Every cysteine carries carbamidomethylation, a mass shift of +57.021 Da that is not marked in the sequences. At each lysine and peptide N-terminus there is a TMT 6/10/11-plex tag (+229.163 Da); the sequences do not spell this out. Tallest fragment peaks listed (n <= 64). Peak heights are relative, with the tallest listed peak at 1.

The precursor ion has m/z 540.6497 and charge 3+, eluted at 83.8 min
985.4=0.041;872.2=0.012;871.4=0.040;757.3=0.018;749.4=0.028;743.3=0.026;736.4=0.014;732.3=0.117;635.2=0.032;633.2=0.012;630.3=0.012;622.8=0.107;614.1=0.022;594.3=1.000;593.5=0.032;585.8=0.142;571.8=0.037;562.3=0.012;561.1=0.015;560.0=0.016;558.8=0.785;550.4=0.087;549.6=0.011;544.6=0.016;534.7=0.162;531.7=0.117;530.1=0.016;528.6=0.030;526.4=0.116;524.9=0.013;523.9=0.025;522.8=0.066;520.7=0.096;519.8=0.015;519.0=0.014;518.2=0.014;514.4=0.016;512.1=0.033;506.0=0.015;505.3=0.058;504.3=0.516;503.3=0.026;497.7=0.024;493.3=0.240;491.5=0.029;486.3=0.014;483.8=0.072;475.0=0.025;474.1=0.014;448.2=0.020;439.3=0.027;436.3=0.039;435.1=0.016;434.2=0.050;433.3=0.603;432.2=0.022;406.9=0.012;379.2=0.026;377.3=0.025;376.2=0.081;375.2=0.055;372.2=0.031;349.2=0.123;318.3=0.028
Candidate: LTWLQNMAGK
Confidence in the match: 99%
Alternative assignments: -
Mods: only the fixed ones
Molecular formula: C68[13C]8H124N16[15N]2O18S
Monoisotopic mass: 1618.9271 Da
Mass error: +0.1 ppm
Matched intensity: 75%
Bond coverage: 6 of 9
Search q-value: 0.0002
Neutral mass: 1618.927 Da
Order taken from the database: L1-L4
Assignments: y(4)^2 318.3 | y(5)^2 375.2 | y(1) 376.2 | y(1) M+1 377.3 | y(2) 433.3 | y(2) M+1 434.2 | b(5)^2 436.3 | y(6)^2 439.3 | b(6)^2 493.3 | y(3) 504.3 | y(3) M+1 505.3 | parent-18^3 534.7 | b(7)^2 558.8 | b(8)-18^2 or b(8)-17^2 585.8 | b(8)^2 594.3 | b(9)^2 622.8 | y(5)-17 732.3 | b(4) 743.3 | y(5) 749.4 | b(5) 871.4 | b(5) M+1 872.2 | b(6) 985.4

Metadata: The biological source of the sample is Mus musculus. The enzyme used for digestion was trypsin. Fragmentation used: CID. Low-resolution MS/MS; allow 0.5 m/z on fragment masses.